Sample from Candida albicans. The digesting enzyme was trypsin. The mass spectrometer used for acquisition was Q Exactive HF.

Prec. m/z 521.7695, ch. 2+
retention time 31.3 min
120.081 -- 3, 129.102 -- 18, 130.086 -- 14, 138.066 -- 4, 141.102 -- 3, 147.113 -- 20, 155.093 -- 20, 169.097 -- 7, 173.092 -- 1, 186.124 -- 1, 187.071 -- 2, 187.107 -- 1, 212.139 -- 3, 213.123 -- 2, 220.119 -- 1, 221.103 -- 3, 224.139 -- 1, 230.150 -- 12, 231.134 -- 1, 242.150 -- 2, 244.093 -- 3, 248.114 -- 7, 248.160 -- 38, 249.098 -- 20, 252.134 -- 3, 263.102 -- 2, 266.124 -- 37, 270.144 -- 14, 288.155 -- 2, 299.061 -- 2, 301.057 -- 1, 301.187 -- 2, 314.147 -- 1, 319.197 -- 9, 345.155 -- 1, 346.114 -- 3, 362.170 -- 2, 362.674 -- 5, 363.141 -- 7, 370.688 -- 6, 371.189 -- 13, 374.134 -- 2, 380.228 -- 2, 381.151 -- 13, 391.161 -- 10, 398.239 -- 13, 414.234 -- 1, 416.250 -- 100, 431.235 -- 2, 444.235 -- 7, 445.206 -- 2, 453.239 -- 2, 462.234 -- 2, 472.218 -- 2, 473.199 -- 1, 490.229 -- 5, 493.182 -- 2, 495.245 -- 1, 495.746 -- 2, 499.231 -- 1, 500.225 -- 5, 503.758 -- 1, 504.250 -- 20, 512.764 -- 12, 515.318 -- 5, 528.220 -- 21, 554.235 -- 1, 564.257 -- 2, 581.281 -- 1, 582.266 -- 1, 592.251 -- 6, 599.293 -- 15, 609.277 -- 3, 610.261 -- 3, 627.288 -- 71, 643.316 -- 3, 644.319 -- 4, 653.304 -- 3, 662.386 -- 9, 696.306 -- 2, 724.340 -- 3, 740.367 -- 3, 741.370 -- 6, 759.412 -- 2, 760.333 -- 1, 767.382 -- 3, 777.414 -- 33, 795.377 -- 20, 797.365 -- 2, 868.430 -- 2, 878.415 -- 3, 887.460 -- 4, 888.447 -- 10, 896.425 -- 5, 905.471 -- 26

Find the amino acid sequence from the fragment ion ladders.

The neutral mass of the precursor (m/z 521.7695, 2+) is 1041.524 Da.

Starting from water plus a proton (19.018), the y series reads from the C-terminus:
y1 147.113: +128.095 = K
y2 248.160: +101.047 = T
y3 319.197: +71.037 = A
y4 416.250: +97.053 = P
y5 515.318: +99.068 = V
y6 662.386: +147.068 = F
y7 777.414: +115.028 = D
y8 905.471: +128.057 = Q
Subtracting the last y ion from MH+: 137.06 = H

The b series is read from the N-terminus and starts from a proton (1.007):
b2 266.124: +265.117 = a gap that may be H + Q (this step gives no order)
b3 381.151: +115.027 = D
b4 528.220: +147.069 = F
b5 627.288: +99.068 = V
b6 724.340: +97.052 = P
b7 795.377: +71.037 = A
b8 896.425: +101.048 = T
MH+ less water exceeds the last b ion by 128.10, corresponding to K

Peptide match HQDFVPATK; calc. mass 1041.524 Da.

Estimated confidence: 0.99
Annotation: 147.113: y1, 248.160: y2, 319.197: y3, 416.250: y4, 515.318: y5, 662.386: y6, 777.414: y7, 905.471: y8, 453.239: y8^2, 266.124: b2, 381.151: b3, 528.220: b4, 627.288: b5, 314.147: b5^2, 724.340: b6, 362.674: b6^2, 795.377: b7, 896.425: b8, 129.102: y1-H2O, 130.086: y1-NH3, 230.150: y2-H2O, 231.134: y2-NH3, 301.187: y3-H2O, 398.239: y4-H2O, 887.460: y8-H2O, 888.447: y8-NH3, 444.235: y8-H2O^2, 248.114: b2-H2O, 249.098: b2-NH3, 363.141: b3-H2O, 609.277: b5-H2O, 610.261: b5-NH3, 878.415: b8-H2O, 500.225: a4, 599.293: a5, 767.382: a7, 868.430: a8, 512.764: p-H2O^2, 141.102: int PA-CO, 169.097: int PA, 173.092: int AT, 244.093: int QD, 252.134: int PAT-H2O, 263.102: int DF, 270.144: int PAT, 362.170: int DFV, 391.161: int QDF, 490.229: int QDFV, 120.081: F immonium